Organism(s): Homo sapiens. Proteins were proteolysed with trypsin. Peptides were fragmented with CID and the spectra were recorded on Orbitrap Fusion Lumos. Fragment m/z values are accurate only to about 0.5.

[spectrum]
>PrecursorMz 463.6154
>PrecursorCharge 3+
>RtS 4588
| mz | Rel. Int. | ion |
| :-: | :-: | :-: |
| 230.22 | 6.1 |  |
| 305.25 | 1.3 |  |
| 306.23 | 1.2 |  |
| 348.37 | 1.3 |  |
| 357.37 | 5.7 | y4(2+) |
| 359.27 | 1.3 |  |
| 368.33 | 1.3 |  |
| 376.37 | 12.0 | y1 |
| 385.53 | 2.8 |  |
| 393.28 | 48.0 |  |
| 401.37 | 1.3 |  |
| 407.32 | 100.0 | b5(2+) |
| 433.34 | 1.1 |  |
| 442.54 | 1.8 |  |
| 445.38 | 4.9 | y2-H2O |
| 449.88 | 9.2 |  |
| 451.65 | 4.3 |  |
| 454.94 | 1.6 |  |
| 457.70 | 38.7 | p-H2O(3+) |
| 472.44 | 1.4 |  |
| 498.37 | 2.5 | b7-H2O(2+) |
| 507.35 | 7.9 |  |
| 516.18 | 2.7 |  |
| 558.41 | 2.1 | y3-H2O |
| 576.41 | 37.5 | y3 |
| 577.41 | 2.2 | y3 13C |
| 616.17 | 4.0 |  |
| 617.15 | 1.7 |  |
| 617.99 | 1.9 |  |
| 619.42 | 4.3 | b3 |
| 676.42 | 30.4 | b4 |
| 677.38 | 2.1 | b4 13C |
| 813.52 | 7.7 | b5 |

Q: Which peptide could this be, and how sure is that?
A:
* (+229.16)-ELFGHLSK(+229.16) (99%)

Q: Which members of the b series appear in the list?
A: b3, b4 and b5.

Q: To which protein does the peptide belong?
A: Inhibitor of nuclear factor kappa-B kinase subunit alpha (CHUK, O15111), residues 603 to 610.